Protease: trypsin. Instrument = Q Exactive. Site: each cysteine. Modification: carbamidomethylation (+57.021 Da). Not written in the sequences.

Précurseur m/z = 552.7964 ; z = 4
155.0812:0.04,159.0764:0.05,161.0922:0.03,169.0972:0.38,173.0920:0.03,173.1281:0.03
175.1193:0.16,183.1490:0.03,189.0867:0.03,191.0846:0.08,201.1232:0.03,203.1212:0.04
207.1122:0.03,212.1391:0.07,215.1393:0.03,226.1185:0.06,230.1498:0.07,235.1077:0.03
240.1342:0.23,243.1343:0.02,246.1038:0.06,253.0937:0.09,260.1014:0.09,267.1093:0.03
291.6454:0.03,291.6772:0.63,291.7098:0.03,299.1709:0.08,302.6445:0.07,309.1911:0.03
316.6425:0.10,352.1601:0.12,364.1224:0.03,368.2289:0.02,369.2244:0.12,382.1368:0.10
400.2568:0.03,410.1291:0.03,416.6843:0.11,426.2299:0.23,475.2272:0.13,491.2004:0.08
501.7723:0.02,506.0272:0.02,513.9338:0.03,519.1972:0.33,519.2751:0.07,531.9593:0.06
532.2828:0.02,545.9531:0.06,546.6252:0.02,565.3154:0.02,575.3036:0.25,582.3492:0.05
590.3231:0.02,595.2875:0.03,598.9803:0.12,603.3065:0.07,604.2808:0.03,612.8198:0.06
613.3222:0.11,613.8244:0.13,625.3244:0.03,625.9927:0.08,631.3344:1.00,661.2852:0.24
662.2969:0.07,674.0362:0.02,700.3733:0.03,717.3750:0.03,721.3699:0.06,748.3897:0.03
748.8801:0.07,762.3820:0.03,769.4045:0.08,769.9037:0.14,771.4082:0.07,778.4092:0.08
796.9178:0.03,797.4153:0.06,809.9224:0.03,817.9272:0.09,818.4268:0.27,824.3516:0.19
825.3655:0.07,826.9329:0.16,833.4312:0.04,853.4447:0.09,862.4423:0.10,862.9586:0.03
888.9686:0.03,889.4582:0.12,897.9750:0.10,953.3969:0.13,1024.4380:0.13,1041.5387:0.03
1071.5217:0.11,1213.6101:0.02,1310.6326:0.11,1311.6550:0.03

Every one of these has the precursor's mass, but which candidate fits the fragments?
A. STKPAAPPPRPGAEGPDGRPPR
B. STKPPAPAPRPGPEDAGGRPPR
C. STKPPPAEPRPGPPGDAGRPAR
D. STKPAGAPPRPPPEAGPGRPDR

STKPAAPPPRPGAEGPDGRPPR, candidate A. In terms of matched b and y ions, the counts are 16 for A, 10 for B, 7 for C and 10 for D.

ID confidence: 0.99
Marked peaks: 175.1193 (y1) | 369.2244 (y3) | 582.3492 (y5) | 291.6772 (y5²⁺) | 426.2299 (y8²⁺) | 603.3065 (y12²⁺) | 778.4092 (y15²⁺) | 519.2751 (y15³⁺) | 826.9329 (y16²⁺) | 862.4423 (y17²⁺) | 575.3036 (y17³⁺) | 897.9750 (y18²⁺) | 598.9803 (y18³⁺) | 631.3344 (y19³⁺) | 674.0362 (y20³⁺) | 189.0867 (b2) | 565.3154 (y5-NH3) | 833.4312 (y8-H2O) | 721.3699 (y14-NH3²⁺) | 769.4045 (y15-H2O²⁺) | 769.9037 (y15-NH3²⁺) | 817.9272 (y16-H2O²⁺) | 818.4268 (y16-NH3²⁺) | 853.4447 (y17-H2O²⁺) | 888.9686 (y18-H2O²⁺) | 889.4582 (y18-NH3²⁺) | 299.1709 (b3-H2O) | 161.0922 (a2) | 155.0812 (int(PG)) | 169.0972 (int(PA)) | 212.1391 (int(TK-H2O)) | 226.1185 (int(PGA)) | 230.1498 (int(TK)) | 240.1342 (int(PAA)) | 368.2289 (int(KPAA))